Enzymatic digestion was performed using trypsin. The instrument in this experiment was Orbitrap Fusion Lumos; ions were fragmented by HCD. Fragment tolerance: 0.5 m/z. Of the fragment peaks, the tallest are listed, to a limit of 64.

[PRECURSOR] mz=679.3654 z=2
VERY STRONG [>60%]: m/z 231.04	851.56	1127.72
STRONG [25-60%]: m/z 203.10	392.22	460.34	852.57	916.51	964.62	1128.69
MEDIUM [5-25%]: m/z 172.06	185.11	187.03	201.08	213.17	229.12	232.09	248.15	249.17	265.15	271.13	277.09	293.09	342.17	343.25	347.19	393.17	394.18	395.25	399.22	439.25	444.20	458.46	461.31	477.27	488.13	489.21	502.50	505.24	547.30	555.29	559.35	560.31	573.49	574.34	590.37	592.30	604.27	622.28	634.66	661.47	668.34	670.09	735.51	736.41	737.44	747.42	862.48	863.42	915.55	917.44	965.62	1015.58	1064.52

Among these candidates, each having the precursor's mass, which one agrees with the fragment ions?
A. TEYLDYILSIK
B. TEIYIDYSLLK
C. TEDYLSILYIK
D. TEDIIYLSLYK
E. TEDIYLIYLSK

TEYLDYILSIK, choice A.

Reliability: secure
Explained peaks: a(2) 203.10, b(2)-H2O 213.17, b(2) 231.04, y(3) 347.19, b(3) 394.18, y(4) 460.34, y(4) M+1 461.31, y(5) 573.49, b(5)-H2O 604.27, b(5) 622.28, y(6) 736.41, y(7) 851.56, y(7) M+1 852.57, y(8) 964.62, y(8) M+1 965.62, y(9) 1127.72, y(9) M+1 1128.69